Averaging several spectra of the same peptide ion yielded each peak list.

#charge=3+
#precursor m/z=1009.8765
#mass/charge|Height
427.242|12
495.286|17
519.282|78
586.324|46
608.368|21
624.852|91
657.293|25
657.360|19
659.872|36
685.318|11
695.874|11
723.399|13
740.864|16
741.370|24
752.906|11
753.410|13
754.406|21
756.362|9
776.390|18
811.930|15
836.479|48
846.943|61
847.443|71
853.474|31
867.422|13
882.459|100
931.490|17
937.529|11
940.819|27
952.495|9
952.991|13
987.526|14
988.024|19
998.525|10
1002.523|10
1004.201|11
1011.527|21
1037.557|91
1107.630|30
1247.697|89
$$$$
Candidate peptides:
- VLPNALDITAVDW[Oxidation]VN[Deamidated]AAPLPSPVAPGSAVR - 0.90
PTMs: oxidation on W13 and deamidation on N15
Calculated monoisotopic mass: 3026.6077 Da
Intensity explained: 48%
Cleavages seen: 13 of 29
Peak identities:
* 1037.56 = y11
* 1247.70 = y13
* 519.28 = y11^2+
* 836.48 = b8
* 586.32 = y6
* 659.87 = y14^2+
* 853.47 = y9
* 1107.63 = b11
* 608.37 = b6
* 657.36 = y7
* 495.29 = b5
* 723.40 = b7
* 753.41 = y16^2+ 13C
* 427.24 = y9^2+
* 937.53 = b9
* 1004.20 = precursor-NH3^3+
* 752.91 = y16^2+

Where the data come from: The sample material stems from Zea mays. The experiment used CID for fragmentation.